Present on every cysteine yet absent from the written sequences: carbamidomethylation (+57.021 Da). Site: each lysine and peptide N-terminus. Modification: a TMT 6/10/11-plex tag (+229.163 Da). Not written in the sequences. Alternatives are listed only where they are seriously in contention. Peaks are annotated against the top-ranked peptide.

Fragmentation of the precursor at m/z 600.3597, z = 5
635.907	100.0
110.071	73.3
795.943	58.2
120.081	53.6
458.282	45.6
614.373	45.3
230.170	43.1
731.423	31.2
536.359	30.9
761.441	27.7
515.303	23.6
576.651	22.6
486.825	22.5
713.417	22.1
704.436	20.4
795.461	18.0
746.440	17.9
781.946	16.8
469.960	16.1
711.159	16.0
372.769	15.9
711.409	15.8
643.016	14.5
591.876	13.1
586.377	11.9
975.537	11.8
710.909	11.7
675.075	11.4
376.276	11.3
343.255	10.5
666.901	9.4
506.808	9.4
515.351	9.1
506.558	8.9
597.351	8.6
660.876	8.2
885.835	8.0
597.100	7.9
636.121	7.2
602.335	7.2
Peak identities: 110.071 [H immonium]; 120.081 [F immonium]; 230.170 [tag ion]; 343.255 [b1]; 372.769 [y4++]; 376.276 [y1]; 458.282 [b2]; 469.960 [y10+++]; 486.825 [y6++]; 515.303 [b3]; 515.351 [y2-NH3]; 536.359 [y7++]; 576.651 [b11+++]; 586.377 [a4]; 591.876 [y8-NH3++]; 597.351 [b4-NH3]; 602.335 [DKE internal]; 614.373 [b4]; 635.907 [y9++]; 643.016 [b13+++]; 666.901 [b8++]; 675.075 [y13+++]; 704.436 [y10++]; 713.417 [y14+++]; 731.423 [b9++]; 746.440 [y15+++]; 761.441 [b5]; 795.461 [y16+++]; 795.943 [b10++]; 885.835 [y19+++]; 975.537 [b7]
Possible identities:
1) IN(deam)GVFVDKEEHAQVVELVRK, 0.99
Mods: deamidation on N2
Mass error: +11.8 ppm
Bond coverage: 15 of 19
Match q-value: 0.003
Protein match: Na(+)/H(+) exchange regulatory cofactor NHE-RF3 (Pdzk1, Q9JIL4)
Protein positions: 58-77
Protein's organism: Mus musculus
Measured neutral mass: 2996.762 Da

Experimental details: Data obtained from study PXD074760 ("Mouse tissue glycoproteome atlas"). Taxonomy: Mus musculus. Recorded for this sample: strain: C57BL/6N; material: small intestine; extract: glycopeptide enriched (ZIC-HILIC); sex: 5 male and 5 female mice plus pooled reference in one TMT set. The protease used was trypsin. Run on Orbitrap Exploris 240, fragmented with HCD.